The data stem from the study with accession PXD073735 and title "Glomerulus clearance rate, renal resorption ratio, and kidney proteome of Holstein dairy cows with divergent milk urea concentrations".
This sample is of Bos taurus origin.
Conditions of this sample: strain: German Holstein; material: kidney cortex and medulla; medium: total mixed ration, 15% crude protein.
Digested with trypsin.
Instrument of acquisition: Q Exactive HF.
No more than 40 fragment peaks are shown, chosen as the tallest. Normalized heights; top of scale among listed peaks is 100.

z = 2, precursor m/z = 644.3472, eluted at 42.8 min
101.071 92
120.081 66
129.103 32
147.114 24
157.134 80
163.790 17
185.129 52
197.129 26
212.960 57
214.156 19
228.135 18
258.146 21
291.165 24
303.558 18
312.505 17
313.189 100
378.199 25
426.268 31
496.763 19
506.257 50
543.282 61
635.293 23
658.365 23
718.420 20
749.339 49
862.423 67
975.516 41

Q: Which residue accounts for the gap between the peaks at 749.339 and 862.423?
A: It works out to 113.084, which fits leucine or isoleucine (L/I) (residue mass 113.084).

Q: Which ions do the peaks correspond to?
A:
y1 +K: 147.114
y3 +SG: 291.165
y4 +S: 378.199
y6 +GA: 506.257
y7 +E: 635.293
y8 +N: 749.339
y9 +L: 862.423
y10 +I: 975.516
b2 +AI: 185.129
b3 +Q: 313.189
b4 +I: 426.268
y1-H2O: 129.103
y11-H2O++: 543.282
a2: 157.134
int(LN): 228.135
imm(Q): 101.071

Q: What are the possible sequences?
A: AIQILNEGASSGK [firm]

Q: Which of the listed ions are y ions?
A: y1, y3, y4, y6, y7, y8, y9 and y10.

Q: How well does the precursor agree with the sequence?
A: Calculated m/z 644.3488 implies an error of -2.5 ppm.